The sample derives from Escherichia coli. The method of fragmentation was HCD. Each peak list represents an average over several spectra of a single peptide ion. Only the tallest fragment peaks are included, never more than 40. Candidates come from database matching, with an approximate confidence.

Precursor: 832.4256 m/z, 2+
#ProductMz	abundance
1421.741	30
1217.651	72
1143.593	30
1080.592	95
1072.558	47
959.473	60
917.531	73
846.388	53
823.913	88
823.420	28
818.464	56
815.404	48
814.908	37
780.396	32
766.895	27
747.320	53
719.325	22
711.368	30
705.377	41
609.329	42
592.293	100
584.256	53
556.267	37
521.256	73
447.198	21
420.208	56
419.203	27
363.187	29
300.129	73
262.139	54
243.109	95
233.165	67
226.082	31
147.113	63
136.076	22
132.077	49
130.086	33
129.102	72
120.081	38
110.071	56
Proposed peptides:
  NQGFHYVLIATGTDK: 99%
Monoisotopic mass: 1662.8366 Da
From protein: Putative oxidoreductase YgfK (ygfK, Q46811)
Order not shown by the fragments: N1-Q2
Interpreted peaks: y1 at 147.113, y2 at 262.139, y3 at 363.187, y4 at 420.208, y5 at 521.256, y6 at 592.293, y7 at 705.377, y8 at 818.464, y9 at 917.531, y10 at 1080.592, y11 at 1217.651, y11++ at 609.329, y13 at 1421.741, y13++ at 711.368, b2 at 243.109, b3 at 300.129, b4 at 447.198, b5 at 584.256, b6 at 747.320, b7 at 846.388, b8 at 959.473, b9 at 1072.558, b10 at 1143.593, y1-H2O at 129.102, y1-NH3 at 130.086, y14-NH3++ at 766.895, b2-NH3 at 226.082, a4 at 419.203, a5 at 556.267, a6 at 719.325, parent-H2O++ at 823.420, parent-NH3++ at 823.913, H immonium at 110.071, F immonium at 120.081, Y immonium at 136.076